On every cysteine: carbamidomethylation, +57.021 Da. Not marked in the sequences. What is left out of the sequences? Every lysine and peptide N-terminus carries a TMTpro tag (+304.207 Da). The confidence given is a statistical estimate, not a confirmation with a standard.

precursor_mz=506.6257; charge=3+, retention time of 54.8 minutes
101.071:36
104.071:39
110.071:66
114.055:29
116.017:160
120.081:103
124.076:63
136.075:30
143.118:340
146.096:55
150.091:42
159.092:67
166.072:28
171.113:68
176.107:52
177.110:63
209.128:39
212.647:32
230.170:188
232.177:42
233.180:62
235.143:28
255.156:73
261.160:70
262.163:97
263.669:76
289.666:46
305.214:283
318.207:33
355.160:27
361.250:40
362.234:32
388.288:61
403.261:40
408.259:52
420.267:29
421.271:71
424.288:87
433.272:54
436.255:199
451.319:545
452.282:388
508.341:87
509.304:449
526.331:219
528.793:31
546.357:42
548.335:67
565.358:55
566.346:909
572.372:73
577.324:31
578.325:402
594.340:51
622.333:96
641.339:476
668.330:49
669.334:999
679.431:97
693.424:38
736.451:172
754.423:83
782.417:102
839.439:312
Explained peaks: 451.32 = y1 +K, 566.35 = y2 +D, 679.43 = y3 +I, 736.45 = y4 +G, 452.28 = b1 +F, 509.30 = b2 +G, 669.33 = b3 +C, 782.42 = b4 +I, 839.44 = b5 +G, 548.34 = y2-H2O, 424.29 = a1, 641.34 = a3, 754.42 = a4, 143.12 = int. IG-CO, 171.11 = int. IG, 120.08 = Imm-F, 305.21 = cleaved tag
Likeliest peptide: FGCIGIDK
Reliability: 0.99
Alternative assignments: n/a
Modifications: only the fixed ones; Chemical formula: C56[13C]14H114N12[15N]4O18S; Mass error: -1.1 ppm; Explained intensity: 62%; Bonds covered: 7 of 7; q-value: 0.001; Taxon: Homo sapiens; Observed mass: 1516.855 Da

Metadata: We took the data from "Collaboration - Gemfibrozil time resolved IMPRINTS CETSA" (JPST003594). The sample was obtained from Homo sapiens. Conditions of this sample: strain: PC3; fraction: 17. The peptides come from proteins digested with trypsin. MS2 spectra: HCD, acquired on Q Exactive.